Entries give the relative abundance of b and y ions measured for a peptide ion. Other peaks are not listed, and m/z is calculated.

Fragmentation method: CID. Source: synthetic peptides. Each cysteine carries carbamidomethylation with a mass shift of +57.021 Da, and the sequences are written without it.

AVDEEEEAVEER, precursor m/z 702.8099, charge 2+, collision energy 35
	286.14 (60) "b_3"
	304.16 (220) "y_2"
	415.18 (170) "b_4"
	433.20 (1000) "y_3"
	495.72 (10) "y_8²⁺"
	532.27 (430) "y_4"
	544.22 (130) "b_5"
	603.31 (370) "y_5"
	617.76 (170) "y_10²⁺"
	667.29 (30) "y_11²⁺"
	673.27 (170) "b_6"
	732.35 (290) "y_6"
	802.31 (250) "b_7"
	861.39 (350) "y_7"
	873.35 (310) "b_8"
	972.42 (600) "b_9"
	990.44 (210) "y_8"
	1101.46 (140) "b_10"
	1119.48 (100) "y_9"
	1230.50 (60) "b_11"
	1234.51 (260) "y_10"

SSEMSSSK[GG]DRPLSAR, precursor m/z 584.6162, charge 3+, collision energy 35
	175.07 (20) "b_2"
	272.17 (10) "y_5²⁺"
	304.11 (130) "b_3"
	350.22 (50) "y_6²⁺"
	407.73 (80) "y_7²⁺"
	435.15 (50) "b_4"
	446.27 (20) "y_4"
	522.19 (50) "b_5"
	527.21 (150) "b_9²⁺"
	528.80 (70) "y_8²⁺"
	543.32 (100) "y_5"
	605.26 (50) "b_10²⁺"
	615.83 (370) "y_10²⁺"
	659.35 (1000) "y_11²⁺"
	696.25 (10) "b_7"
	699.43 (30) "y_6"
	710.33 (20) "b_12²⁺"
	724.87 (610) "y_12²⁺"
	789.39 (370) "y_13²⁺"
	832.90 (10) "y_14²⁺"
	938.39 (20) "b_8"

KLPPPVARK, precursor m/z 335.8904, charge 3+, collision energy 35
	147.11 (23) "y_1"
	187.63 (23) "y_3²⁺"
	218.65 (23) "b_4²⁺"
	242.19 (47) "b_2"
	267.18 (116) "b_5²⁺"
	285.69 (47) "y_5²⁺"
	316.71 (47) "b_6²⁺"
	339.24 (12) "b_3"
	374.25 (198) "y_3"
	382.74 (1000) "y_7²⁺"
	430.28 (35) "b_8²⁺"
	436.29 (128) "b_4"
	439.28 (279) "y_8²⁺"
	473.32 (105) "y_4"
	570.37 (81) "y_5"
	667.42 (35) "y_6"